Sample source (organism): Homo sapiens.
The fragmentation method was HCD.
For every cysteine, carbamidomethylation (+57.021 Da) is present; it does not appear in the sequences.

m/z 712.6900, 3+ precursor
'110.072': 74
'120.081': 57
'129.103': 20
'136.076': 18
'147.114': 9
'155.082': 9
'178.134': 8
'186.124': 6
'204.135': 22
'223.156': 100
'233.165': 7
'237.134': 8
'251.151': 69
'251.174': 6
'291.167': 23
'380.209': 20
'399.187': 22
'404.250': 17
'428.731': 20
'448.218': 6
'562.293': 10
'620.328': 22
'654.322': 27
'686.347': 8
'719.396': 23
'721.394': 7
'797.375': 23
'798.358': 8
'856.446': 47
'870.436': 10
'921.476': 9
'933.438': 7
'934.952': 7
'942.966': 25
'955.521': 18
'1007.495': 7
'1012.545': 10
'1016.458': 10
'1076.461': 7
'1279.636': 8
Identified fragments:
  147.11 y1
  204.14 y2
  291.17 y3
  404.25 y4
  620.33 y6
  719.40 y7
  856.45 y8
  428.73 y8^2+
  955.52 y9
  942.97 y17^2+
  251.15 b2
  129.10 y1-18
  186.12 y2-18
  380.21 b3-18
  1016.46 b9-17
  223.16 a2
  237.13 VH internal
  110.07 H immonium
  120.08 F immonium
Best hit: HIFASFNDTFVHVTDLSGK picked at isotope +1
Estimated probability: 90%
PTMs: none; Theoretical neutral mass: 2134.0484 Da; Intensity explained: 72%; Bonds covered: 9 of 18; Protein match: Small ribosomal subunit protein uS11 (RPS14, P62263); Location: 32-50; Taxon: Homo sapiens; Order taken from the database: H1-I2, F3-F10, T14-D15